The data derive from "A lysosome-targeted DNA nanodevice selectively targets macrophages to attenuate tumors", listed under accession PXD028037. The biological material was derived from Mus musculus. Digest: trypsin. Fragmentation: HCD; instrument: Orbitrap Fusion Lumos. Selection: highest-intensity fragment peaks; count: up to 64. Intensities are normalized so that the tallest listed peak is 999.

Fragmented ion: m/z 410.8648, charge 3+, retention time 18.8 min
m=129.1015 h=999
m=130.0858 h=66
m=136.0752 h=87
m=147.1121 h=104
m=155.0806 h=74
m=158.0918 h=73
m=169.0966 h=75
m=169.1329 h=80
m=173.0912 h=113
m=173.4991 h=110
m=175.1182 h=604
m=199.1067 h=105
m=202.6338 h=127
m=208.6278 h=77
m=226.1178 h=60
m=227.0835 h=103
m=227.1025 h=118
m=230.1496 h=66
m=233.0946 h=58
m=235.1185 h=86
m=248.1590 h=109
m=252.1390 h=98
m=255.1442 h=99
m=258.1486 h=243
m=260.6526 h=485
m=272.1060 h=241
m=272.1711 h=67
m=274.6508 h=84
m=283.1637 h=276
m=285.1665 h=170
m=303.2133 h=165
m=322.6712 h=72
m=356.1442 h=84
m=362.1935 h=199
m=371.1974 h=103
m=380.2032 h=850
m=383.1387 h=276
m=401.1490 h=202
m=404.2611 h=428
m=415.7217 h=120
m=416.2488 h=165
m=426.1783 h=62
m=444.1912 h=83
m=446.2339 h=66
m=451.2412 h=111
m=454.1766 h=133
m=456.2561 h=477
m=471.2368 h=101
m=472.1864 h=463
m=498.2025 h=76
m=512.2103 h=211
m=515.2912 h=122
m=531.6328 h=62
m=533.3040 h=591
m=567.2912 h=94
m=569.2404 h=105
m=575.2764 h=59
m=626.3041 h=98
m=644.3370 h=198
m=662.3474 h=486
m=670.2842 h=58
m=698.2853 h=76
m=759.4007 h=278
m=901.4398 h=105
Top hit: C(pyrocam)KEAPEETKR [moderate, 75%]
Assigned peaks:
y1-NH3 158.0918
internal AP 169.0966
y1 175.1182
internal PE-CO 199.1067
y3(2+) 202.6338
internal PE 227.1025
internal TK 230.1496
y4-H2O(2+) 258.1486
b2 272.1060
y2 303.2133
y5-H2O(2+) 322.6712
internal PEE 356.1442
y6-H2O(2+) 371.1974
y6(2+) 380.2032
b3-H2O 383.1387
b3 401.1490
y3 404.2611
y7(2+) 415.7217
a4 444.1912
b4-H2O 454.1766
y8-H2O(2+) 471.2368
b4 472.1864
y4-H2O 515.2912
y4 533.3040
b5 569.2404
y5-H2O 644.3370
y5 662.3474
a6 670.2842
b6 698.2853
y6 759.4007